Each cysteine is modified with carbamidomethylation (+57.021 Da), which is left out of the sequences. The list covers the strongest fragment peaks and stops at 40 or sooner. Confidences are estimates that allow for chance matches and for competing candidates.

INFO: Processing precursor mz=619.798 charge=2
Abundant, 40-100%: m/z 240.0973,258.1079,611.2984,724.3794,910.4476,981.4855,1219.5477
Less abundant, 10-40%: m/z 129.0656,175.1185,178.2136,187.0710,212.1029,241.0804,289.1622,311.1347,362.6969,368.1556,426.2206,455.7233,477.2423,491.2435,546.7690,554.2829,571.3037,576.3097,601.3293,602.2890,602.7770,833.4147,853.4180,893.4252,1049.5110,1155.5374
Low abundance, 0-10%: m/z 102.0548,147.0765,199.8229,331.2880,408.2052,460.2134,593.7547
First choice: EQAGELGQHNR [almost certain]
Modifications: none | Elemental formula: C49H79N19O19 | Explained intensity: 69% | Bonds covered: 9 of 10 | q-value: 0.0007 | Observed mass: 1237.581 Da
Fragment matches: 102.0548 a1, 129.0656 internal-AG, 175.1185 y1, 187.0710 internal-GE, 240.0973 b2-H2O, 241.0804 b2-NH3, 258.1079 b2, 289.1622 y2, 311.1347 b3-H2O, 362.6969 y6^2, 368.1556 b4-H2O, 426.2206 y3, 455.7233 y8^2, 491.2435 y9^2, 546.7690 y10-NH3^2, 554.2829 y4, 611.2984 y5, 724.3794 y6, 853.4180 y7, 893.4252 y8-NH3, 910.4476 y8, 981.4855 y9

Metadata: Digestion enzyme: trypsin. Source instrument: Orbitrap Fusion Lumos.